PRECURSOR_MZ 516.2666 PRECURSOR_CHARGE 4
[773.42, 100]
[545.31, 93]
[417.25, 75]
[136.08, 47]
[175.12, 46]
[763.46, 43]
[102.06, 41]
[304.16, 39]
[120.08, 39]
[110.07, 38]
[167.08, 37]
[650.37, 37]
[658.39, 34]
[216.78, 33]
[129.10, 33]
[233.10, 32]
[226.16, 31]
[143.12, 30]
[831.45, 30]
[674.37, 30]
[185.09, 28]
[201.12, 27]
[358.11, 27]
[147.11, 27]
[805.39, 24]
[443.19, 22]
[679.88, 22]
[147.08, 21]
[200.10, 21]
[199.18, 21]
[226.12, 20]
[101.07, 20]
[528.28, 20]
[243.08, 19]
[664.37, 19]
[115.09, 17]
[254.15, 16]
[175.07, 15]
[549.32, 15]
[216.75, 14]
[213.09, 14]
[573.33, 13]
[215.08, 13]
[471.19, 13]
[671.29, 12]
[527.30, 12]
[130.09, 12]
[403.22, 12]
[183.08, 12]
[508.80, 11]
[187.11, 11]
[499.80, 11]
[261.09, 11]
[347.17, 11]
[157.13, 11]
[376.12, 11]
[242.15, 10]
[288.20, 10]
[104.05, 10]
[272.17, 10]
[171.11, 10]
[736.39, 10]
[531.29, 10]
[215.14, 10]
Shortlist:
1. SSGIETEPTVHHLPLSTEK [75%]
Ions assigned: {"Imm-E": 102.06, "Imm-H": 110.07, "y1-H2O": 129.10, "y1-NH3": 130.09, "a2": 147.08, "y1": 147.11, "b2": 175.07, "y9(2+)": 531.29, "y6": 674.37, "y12(2+)": 679.88}

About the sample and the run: The material is from Homo sapiens. The sample: material: brain tissue; clinical group: idiopathic Parkinson's disease. The proteins were cleaved with trypsin. The instrument in this experiment was Q Exactive HF; ions were fragmented by HCD.